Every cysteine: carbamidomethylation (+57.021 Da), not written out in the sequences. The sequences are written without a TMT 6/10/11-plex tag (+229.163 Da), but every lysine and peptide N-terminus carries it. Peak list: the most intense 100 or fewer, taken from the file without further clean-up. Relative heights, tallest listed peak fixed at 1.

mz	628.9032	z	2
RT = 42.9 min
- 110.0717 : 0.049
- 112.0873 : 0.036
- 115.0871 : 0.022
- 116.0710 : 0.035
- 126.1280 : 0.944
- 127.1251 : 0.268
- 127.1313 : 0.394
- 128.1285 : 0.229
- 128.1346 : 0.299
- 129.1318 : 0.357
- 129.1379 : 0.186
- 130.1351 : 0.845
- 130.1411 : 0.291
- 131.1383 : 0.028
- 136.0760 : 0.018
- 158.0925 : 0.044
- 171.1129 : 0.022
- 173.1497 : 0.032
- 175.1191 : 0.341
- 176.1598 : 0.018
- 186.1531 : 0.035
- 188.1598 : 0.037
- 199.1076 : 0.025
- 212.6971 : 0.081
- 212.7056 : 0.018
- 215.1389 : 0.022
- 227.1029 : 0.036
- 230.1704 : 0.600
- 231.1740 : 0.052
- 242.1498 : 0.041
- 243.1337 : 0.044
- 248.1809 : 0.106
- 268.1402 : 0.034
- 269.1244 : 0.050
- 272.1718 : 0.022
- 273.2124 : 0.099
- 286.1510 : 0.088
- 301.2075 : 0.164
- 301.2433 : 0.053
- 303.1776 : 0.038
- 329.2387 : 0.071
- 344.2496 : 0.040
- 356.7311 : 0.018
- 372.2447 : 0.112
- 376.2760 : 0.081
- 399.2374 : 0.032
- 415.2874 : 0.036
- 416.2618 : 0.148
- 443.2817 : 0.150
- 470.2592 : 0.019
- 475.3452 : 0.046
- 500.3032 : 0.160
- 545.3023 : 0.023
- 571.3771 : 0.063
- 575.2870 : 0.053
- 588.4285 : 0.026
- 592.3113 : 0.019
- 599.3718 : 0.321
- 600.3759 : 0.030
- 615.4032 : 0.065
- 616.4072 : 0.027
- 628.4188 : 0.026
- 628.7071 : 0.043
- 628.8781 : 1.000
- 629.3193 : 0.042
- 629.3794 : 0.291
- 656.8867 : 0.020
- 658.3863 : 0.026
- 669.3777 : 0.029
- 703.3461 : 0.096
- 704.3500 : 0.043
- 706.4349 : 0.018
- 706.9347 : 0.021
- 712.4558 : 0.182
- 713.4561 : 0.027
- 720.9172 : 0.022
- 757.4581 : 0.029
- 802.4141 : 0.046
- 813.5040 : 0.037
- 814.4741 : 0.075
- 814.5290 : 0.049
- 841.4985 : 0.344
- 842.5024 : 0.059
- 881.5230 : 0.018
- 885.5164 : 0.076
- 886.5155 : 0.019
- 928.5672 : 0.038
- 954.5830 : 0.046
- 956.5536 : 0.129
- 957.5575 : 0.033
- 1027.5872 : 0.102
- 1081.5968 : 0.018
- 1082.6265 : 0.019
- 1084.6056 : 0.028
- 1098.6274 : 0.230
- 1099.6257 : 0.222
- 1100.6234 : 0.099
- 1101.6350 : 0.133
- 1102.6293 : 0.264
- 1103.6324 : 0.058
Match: VNPEIVK
How sure: 0.90
Competing matches: none
PTMs: only the fixed ones
Intensity explained: 43%
Backbone bonds with an ion: 5 of 6
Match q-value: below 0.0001
Order taken from the database: P3-E4
Assignments:
376.2760: y1
475.3452: y2
588.4285: y3
814.5290: y5
928.5672: y6
329.2387: b1
443.2817: b2
669.3777: b4
881.5230: b6
301.2433: a1
415.2874: a2
230.1704: cleaved tag
126.1280: tag reporter
127.1251: tag reporter
127.1313: tag reporter
128.1285: tag reporter
128.1346: tag reporter
129.1318: tag reporter
129.1379: tag reporter
130.1351: tag reporter
130.1411: tag reporter
131.1383: tag reporter
231.1740: cleaved tag iso1
Likely also present: AAAGVLEIQR, charge 2, m/z 628.88; its peaks: y1 175.1191, y2 303.1776, b2 372.2447, y3 416.2618, b4 500.3032, y4 545.3023, b5 599.3718, y5 658.3863, b6 712.4558, y6 757.4581, y7 814.4741, b7 841.4985, y8 885.5164, b8 954.5830, y9 956.5536

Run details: The sample was taken from Synechococcus elongatus PCC 7942 = FACHB-805. Conditions of this sample: strain: PCC 7942; method: TMT labelling, nanoLC-MS/MS Q Exactive HF-X, HCD DDA; mixed conditions: uninduced, 2 h induced, 4 h induced degron system (3 replicates each). enzyme=trypsin.